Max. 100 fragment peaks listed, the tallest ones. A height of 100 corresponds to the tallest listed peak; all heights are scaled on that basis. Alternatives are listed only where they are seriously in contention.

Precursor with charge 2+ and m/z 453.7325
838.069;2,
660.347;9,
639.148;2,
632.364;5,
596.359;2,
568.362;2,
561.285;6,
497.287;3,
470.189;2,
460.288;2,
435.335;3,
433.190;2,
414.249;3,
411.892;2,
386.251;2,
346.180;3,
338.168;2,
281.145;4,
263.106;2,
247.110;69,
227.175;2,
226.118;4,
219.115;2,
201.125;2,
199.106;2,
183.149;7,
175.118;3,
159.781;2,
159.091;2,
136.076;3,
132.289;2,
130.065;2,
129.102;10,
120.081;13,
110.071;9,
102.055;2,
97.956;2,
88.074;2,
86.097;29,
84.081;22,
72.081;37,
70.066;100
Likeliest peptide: KWVM[Oxidation]VPM
P(correct): 80%
Also possible: none in contention
Precursor neutral mass: 905.450 Da
Interpreted peaks: 70.066 imm. P, 72.081 imm. V, 84.081 imm. K-NH3, 159.091 imm. W, 247.110 y(2), 281.145 b(4)(2+), 346.180 y(3), 386.251 a(3), 414.249 b(3), 433.190 internal WVM[Oxidation], 497.287 b(4)-CH4SO, 561.285 b(4), 660.347 b(5)

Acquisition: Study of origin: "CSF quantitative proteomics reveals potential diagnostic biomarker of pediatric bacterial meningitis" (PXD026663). The sample originates from Homo sapiens. The sample: material: cerebrospinal fluid. Digest: trypsin. For these measurements the instrument was Q Exactive. Note that fragments of known charge are reported as if singly charged.